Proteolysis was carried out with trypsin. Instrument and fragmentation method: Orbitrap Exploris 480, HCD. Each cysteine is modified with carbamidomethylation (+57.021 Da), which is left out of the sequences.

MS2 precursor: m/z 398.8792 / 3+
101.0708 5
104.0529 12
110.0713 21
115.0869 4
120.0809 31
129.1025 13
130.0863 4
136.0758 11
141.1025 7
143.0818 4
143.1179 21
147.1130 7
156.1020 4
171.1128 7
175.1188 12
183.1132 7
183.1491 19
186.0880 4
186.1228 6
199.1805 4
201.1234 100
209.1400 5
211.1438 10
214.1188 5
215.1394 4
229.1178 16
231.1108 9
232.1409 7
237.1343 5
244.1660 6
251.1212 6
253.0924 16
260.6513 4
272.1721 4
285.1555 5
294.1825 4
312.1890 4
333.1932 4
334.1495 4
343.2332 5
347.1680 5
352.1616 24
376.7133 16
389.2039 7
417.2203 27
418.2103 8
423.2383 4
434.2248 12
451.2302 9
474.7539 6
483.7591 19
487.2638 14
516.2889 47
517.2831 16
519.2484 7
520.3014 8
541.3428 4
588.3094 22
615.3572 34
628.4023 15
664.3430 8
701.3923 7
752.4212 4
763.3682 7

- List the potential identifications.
  #1 DLVDHVVGNAR (high)

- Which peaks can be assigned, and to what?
  110.0713 -> imm(H) | 175.1188 -> y1+ | 186.0880 -> internal-NA | 201.1234 -> a2+ | 209.1400 -> internal-HV-CO | 229.1178 -> b2+ | 237.1343 -> internal-HV | 253.0924 -> internal-DH | 352.1616 -> internal-VDH | 376.7133 -> y7++ | 417.2203 -> y4+ | 434.2248 -> y8++ | 451.2302 -> internal-VDHV | 474.7539 -> y9-H2O++ | 483.7591 -> y9++ | 516.2889 -> y5+ | 615.3572 -> y6+ | 752.4212 -> y7+

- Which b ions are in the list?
  b2.

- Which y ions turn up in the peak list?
  y1, y4, y5, y6, y7, y8 and y9.